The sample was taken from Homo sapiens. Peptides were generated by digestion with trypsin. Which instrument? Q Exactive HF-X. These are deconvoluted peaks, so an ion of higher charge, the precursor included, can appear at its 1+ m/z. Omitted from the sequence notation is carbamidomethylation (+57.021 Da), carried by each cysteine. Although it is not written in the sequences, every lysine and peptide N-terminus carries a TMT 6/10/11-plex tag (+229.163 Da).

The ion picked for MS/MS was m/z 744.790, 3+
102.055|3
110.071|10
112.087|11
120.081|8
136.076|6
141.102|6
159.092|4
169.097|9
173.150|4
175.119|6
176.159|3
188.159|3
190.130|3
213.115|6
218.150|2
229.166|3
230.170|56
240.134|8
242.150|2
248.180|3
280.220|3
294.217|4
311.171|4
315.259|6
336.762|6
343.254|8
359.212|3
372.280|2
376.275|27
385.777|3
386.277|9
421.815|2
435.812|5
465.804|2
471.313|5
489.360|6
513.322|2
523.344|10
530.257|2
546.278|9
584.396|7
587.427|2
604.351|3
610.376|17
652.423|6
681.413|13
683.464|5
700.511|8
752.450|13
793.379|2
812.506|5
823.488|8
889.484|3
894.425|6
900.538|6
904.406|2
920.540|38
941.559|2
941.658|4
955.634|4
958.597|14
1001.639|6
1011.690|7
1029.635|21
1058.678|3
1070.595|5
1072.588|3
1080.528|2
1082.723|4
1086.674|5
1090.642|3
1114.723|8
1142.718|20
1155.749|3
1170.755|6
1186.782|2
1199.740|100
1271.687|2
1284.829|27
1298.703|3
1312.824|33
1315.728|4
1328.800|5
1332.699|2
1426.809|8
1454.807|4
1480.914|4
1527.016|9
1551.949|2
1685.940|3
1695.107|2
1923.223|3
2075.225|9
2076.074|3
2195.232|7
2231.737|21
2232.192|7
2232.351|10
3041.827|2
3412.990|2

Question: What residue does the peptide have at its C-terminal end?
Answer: Lysine, symbol K.

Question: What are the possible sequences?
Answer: ELKEALGIPAAASFK (confidence 99%)

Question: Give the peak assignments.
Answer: immonium E (102.06); immonium F (120.08); int PA-CO (141.10); int PA (169.10); cleaved tag (230.17); int PAA (240.13); int ALG (242.15); int PAAA (311.17); b1 (359.21); y1 (376.28); y2 (523.34); y3 (610.38); y4 (681.41); y5 (752.45); y6 (823.49); y7 (920.54); b4 (958.60); a5 (1001.64); b5 (1029.64); y9 (1090.64); a6 (1114.72); b6 (1142.72); b7 (1199.74); a8 (1284.83); b8 (1312.82); b10 (1480.91); b11 (1551.95); parent (2232.35)

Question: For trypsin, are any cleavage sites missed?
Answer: Uncut after K3; total 1.

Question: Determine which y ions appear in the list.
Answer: y1, y2, y3, y4, y5, y6, y7 and y9.

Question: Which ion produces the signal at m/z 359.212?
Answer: The peak at m/z 359.212 is the ion b1, which here means the first residue (E), charge 1+.